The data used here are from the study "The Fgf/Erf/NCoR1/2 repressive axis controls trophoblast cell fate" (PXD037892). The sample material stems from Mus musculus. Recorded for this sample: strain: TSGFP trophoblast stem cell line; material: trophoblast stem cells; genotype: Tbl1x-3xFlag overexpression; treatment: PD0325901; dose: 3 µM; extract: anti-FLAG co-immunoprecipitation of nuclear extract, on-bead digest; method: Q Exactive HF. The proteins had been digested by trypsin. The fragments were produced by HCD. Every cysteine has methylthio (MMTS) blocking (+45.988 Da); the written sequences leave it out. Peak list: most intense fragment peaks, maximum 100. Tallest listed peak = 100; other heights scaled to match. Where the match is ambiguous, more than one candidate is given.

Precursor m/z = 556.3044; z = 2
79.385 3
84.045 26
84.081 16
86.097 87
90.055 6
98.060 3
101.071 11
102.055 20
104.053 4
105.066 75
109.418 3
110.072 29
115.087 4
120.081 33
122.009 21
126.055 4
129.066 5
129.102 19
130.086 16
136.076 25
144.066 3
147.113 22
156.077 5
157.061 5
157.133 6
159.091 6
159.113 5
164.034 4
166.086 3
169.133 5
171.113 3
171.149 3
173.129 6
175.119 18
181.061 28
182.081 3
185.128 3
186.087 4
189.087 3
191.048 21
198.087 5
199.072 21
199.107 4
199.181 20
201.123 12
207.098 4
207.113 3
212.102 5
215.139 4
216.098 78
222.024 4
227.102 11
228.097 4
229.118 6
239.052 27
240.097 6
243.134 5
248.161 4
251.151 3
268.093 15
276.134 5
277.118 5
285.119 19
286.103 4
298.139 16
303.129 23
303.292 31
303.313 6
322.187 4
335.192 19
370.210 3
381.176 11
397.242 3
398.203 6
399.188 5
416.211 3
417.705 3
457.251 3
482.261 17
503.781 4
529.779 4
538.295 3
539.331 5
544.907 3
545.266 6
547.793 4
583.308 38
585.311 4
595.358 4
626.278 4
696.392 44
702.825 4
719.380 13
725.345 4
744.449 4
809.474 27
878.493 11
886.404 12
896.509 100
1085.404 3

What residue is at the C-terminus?
The residue is lysine (K).

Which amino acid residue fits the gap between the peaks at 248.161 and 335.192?
Subtraction gives 87.031, which matches the residue mass of serine (S) (87.032).

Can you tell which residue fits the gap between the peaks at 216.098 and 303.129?
The step is 87.031; serine (S) has residue mass 87.032 and matches it.

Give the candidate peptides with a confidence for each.
SQSLLTFSTK [0.99]

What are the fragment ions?
147.11,y1
248.16,y2
335.19,y3
482.26,y4
583.31,y5
696.39,y6
809.47,y7
896.51,y8
216.10,b2
303.13,b3
416.21,b4
129.10,y1-H2O
130.09,y1-NH3
878.49,y8-H2O
503.78,y9-H2O++
198.09,b2-H2O
199.07,b2-NH3
285.12,b3-H2O
286.10,b3-NH3
398.20,b4-H2O
399.19,b4-NH3
547.79,p-NH3++
173.13,SL-CO internal
189.09,ST internal
201.12,SL internal
215.14,LT internal
84.05,imm. Q-NH3
84.08,imm. K-NH3
86.10,imm. L/I
101.07,imm. Q
120.08,imm. F

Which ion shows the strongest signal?
m/z 896.509 represents y8, namely the last 8 residues (SLLTFSTK), charge 1+.

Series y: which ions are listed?
y1, y2, y3, y4, y5, y6, y7 and y8.

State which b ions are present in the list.
b2, b3 and b4.